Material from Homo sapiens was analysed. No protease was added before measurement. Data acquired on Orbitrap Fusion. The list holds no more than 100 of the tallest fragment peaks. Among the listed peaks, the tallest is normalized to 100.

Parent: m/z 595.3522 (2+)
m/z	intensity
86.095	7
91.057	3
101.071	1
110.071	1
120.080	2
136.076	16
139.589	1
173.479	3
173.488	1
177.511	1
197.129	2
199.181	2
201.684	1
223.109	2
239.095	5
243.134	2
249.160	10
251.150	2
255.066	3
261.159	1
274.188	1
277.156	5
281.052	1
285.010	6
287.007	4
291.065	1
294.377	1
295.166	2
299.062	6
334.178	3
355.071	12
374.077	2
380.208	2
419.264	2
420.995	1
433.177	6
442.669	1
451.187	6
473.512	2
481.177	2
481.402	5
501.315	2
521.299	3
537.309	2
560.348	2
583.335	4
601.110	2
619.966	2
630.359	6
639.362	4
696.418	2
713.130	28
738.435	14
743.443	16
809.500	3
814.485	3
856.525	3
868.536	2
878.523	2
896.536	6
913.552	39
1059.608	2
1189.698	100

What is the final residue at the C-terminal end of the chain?
Valine, V.

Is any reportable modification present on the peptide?
No, nothing to report.

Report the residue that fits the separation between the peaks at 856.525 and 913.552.
Difference 57.027, in line with glycine (G) (residue mass 57.021).

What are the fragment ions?
y2 274.19, y4 501.32, y5 630.36, y6 743.44, y7 856.53, y8 913.55, b2 277.16, b3 334.18, b5 560.35, a2 249.16, prec 1189.70, immonium L/I 86.10, immonium Y 136.08

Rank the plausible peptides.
{"YLGLLENLRV": "99%"}